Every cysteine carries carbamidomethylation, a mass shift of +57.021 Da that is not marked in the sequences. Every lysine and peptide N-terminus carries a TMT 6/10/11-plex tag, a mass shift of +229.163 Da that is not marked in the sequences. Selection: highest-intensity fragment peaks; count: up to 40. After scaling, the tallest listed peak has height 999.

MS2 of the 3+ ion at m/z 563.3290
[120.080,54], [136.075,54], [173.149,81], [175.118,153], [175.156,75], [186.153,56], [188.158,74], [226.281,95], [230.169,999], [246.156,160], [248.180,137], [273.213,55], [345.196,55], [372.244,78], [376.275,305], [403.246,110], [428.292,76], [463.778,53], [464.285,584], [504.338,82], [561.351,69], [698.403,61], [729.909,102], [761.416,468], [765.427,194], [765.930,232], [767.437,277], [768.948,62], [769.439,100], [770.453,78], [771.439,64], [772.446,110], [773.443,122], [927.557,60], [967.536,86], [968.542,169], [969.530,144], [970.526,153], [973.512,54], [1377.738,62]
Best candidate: PQKDPCQK - fairly confident
Calculated mass: 1686.9696 Da
Cleavages seen: 3 of 7
Protein's organism: Homo sapiens
Peak assignments: whole tag = 230.169; b4++ = 464.285; y4 = 761.416; y1 = 376.275; y2 = 504.338; QKDP internal = 698.403; b4 = 927.557

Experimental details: The sample is from Homo sapiens. The sample: strain: SaOS-2; material: osteosarcoma cells; tmt mix: MST4 overexpression and empty vector control, three replicates each. Protease used: trypsin. Recorded with HCD fragmentation (instrument: Orbitrap Fusion).